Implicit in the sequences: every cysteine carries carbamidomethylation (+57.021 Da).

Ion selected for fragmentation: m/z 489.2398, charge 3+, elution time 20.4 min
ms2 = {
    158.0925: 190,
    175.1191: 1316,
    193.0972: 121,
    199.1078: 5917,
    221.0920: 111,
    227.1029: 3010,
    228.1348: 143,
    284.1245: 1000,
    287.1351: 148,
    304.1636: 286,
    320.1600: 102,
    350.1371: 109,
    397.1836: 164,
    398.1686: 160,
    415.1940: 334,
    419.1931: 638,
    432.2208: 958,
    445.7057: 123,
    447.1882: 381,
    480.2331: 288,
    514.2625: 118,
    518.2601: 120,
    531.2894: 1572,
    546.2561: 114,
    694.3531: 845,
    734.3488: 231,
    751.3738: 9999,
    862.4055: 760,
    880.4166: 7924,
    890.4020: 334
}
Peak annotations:
158.0925 → y1-NH3
175.1191 → y1
287.1351 → y2-NH3
304.1636 → y2
415.1940 → y4-NH3
432.2208 → y4
480.2331 → y9++
546.2561 → y5
Putative peptide: KTGYGELNGNAGER (prob. 0.90)
Modified residues: none
Chemical formula: C60H96N20O23
Bond coverage: 5 of 13
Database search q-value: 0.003

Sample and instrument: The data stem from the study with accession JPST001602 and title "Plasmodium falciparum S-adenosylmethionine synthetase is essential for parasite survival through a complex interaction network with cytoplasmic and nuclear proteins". Sample conditions: organism: Plasmodium falciparum; strain: NF54; extract: streptavidin pull-down of biotinylated proteins; method: nanoLC-MS/MS Orbitrap Exploris 480 DDA positive mode. The protein sample was treated with trypsin for digestion. Fragmentation was carried out by HCD.